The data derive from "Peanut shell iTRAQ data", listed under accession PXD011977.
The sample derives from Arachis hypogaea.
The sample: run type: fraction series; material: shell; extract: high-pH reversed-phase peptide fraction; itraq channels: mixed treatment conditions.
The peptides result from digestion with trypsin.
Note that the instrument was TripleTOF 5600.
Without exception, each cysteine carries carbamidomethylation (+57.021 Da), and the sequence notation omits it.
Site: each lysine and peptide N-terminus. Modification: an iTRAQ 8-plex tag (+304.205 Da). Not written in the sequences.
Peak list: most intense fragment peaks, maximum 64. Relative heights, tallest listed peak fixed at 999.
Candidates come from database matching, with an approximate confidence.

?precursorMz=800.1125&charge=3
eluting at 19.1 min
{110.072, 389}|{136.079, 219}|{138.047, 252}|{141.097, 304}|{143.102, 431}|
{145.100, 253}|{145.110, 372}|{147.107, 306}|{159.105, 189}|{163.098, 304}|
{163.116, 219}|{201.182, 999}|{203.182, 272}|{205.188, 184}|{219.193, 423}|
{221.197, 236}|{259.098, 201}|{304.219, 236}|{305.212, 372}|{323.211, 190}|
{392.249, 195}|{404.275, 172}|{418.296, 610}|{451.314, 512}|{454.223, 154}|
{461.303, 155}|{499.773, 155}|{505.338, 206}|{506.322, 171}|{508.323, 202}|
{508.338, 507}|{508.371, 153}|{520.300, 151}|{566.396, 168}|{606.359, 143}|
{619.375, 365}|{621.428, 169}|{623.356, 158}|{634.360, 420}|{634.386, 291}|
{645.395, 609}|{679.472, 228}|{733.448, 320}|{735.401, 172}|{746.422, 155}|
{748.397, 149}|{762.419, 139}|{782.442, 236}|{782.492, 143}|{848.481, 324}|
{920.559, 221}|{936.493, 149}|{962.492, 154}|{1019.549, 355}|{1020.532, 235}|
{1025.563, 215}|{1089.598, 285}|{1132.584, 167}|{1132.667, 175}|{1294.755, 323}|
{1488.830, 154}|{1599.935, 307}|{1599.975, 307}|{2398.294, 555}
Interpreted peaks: 451.31 y1; 508.34 y2; 645.40 y3; 418.30 b1; 505.34 b2; 634.36 b3; 733.45 b4; 848.48 b5; 962.49 b7; 1019.55 b8; 1488.83 b13; 110.07 imm H; 305.21 tag ion
Possible identities:
1. LSEVN(deam)GGGIATAIQHHGK 80%
2. LSEVNGGGIATAIQHHGK picked at isotope +1 5%
3. anything else 15%
Observed mass: 2397.316 Da